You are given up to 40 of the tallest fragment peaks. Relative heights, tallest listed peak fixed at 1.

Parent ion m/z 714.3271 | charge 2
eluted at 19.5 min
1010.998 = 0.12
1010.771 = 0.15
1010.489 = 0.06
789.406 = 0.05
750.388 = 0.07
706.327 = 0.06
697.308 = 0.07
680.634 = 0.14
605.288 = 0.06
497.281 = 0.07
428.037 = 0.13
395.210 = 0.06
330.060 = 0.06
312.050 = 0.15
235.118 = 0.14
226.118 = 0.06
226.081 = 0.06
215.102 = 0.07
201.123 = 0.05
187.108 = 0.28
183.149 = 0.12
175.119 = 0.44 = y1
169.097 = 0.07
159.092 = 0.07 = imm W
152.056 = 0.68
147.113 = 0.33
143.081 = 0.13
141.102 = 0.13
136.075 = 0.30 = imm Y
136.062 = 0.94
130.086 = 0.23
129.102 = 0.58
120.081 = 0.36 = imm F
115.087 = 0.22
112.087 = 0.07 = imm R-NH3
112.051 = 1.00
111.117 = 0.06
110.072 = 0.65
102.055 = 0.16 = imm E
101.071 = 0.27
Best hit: GFRNEGWENYR, tentative, 60%; something unlisted, tentative, 40%
Measured neutral mass: 1426.640 Da

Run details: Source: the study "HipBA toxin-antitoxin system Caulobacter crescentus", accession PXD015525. Sample source (organism): Caulobacter vibrioides NA1000. The study examines three hipBA toxin-antitoxin modules in Caulobacter crescentus and their role in antibiotic persistence and phosphorylation of aminoacyl-tRNA synthetases. These runs are an initial phosphoproteome of unstressed wild-type NA1000 in exponential growth, analysed as strong cation exchange fractions enriched for phosphopeptides. The sample: strain: NA1000; material: cells; genotype: wild type; time: exponential phase; medium: PYE; extract: SCX fraction, IMAC phosphopeptide enrichment. The peptides result from digestion with trypsin. Which instrument and fragmentation? Q Exactive and HCD.